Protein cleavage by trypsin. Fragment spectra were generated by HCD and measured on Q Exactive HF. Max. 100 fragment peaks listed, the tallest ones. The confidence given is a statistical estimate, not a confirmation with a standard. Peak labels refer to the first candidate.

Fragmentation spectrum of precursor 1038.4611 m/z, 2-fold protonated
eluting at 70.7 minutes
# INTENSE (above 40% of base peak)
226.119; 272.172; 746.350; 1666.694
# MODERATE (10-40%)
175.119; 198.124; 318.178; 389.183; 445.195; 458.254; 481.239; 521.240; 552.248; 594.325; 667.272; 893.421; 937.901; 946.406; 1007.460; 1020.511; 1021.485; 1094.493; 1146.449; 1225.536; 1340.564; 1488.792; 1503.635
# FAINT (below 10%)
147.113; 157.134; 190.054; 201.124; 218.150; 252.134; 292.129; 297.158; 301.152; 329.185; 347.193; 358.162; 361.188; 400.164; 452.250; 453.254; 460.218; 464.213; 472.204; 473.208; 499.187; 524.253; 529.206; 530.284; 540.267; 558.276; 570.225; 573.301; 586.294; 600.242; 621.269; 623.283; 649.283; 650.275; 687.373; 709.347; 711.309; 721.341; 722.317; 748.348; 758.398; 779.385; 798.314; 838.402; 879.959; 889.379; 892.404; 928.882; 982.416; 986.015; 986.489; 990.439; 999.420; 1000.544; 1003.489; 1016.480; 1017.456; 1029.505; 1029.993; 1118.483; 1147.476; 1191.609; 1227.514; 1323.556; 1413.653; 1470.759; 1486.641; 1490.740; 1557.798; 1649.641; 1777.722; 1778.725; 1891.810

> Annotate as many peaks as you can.
y1 +K 147.11, y2 +A 218.15, y3 +E 347.19, y4 +C(+71.04) 521.24, y6 +PQ 746.35, y7 +F 893.42, y8 +N 1007.46, y9 +S 1094.49, y10 +M 1225.54, y11 +D 1340.56, y12 +Y 1503.64, y13 +Y 1666.69, y15 +PQ 1891.81, y15++ 946.41, b5 573.30, y2-NH3 201.12, y3-H2O 329.19, y8-NH3 990.44, y14-NH3 1777.72, y15-NH3++ 937.90, a2 157.13, PQ-CO internal 198.12, PQ internal 226.12, QY internal 292.13, APQ internal 297.16, PQY internal 389.18, PQC(+71.04) internal 400.16, APQY internal 460.22, PQC(+71.04)E internal 529.21, PQYY internal 552.25, QYYD internal 570.23, PQC(+71.04)EA internal 600.24, PQYYD internal 667.27, PQYYDM internal 798.31, y14-NH3 isotope 1778.73

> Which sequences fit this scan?
IAPQYYDMSNFPQC(+71.04)EAK, 90%

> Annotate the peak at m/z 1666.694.
The peak at m/z 1666.694 comes from y13, that is, the last 13 residues (YYDMSNFPQCEAK), charge 1+.

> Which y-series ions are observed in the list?
y1, y2, y3, y4, y6, y7, y8, y9, y10, y11, y12, y13 and y15.

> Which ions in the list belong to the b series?
b5.

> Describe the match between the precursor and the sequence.
Referenced to the computed m/z of 1038.4637, the error is -2.5 ppm.